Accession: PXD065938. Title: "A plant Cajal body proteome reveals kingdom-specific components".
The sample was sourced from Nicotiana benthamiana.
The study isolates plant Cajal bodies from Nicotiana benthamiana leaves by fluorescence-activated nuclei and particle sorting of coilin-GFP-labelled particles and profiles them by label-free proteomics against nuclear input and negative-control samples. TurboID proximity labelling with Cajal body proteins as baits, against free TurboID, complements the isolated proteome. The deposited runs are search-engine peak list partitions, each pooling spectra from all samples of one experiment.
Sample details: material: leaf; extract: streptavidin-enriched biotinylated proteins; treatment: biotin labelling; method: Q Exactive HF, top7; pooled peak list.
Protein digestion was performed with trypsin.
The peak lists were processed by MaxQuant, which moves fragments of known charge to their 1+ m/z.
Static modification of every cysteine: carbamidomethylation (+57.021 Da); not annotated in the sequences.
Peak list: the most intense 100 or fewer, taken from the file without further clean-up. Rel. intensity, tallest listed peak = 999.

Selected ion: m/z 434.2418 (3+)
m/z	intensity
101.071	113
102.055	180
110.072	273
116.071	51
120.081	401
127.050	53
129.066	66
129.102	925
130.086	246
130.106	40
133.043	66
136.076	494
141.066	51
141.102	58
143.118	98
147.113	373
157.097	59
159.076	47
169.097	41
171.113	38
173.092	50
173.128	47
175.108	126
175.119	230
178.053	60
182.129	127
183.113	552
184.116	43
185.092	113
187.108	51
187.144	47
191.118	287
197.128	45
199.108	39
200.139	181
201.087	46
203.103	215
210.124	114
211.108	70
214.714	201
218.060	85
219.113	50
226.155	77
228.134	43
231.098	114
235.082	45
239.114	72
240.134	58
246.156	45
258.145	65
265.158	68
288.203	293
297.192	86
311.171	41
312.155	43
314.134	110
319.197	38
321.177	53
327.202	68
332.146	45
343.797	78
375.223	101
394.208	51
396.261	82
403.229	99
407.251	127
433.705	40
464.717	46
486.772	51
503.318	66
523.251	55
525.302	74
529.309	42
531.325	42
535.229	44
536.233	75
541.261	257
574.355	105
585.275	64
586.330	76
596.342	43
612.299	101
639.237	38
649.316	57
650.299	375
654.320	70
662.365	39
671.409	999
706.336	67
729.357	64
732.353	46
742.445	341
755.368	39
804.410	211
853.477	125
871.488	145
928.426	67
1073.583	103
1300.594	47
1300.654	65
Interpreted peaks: 147.11 -> y1+, 375.22 -> y3+, 503.32 -> y4+, 574.36 -> y5+, 671.41 -> y6+, 742.45 -> y7+, 871.49 -> y8+, 486.77 -> y9++, 1073.58 -> y10+, 228.13 -> b2+, 129.10 -> y1-H2O+, 130.09 -> y1-NH3+, 258.15 -> y2-H2O+, 327.20 -> y6-H2O++, 853.48 -> y8-H2O+, 210.12 -> b2-H2O+, 211.11 -> b2-NH3+, 311.17 -> b3-H2O+, 312.16 -> b3-NH3+, 541.26 -> b5-H2O+, 612.30 -> b6-H2O+, 101.07 -> a1+, 200.14 -> a2+, 240.13 -> int. APA, 297.19 -> int. PAK, 314.13 -> int. TTE-H2O, 332.15 -> int. TTE, 396.26 -> int. PAKV, 525.30 -> int. PAKVE, 102.06 -> E immonium, 130.11 -> y1-H2O+ 13C
Proposed sequence: QVTTEAPAKVEK
Certainty: 0.99
Error: +0.1 ppm
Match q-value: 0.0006
Neutral mass: 1299.704 Da
Termini: one end was not made by the enzyme
Order taken from the database: Q1-V2, V10-E11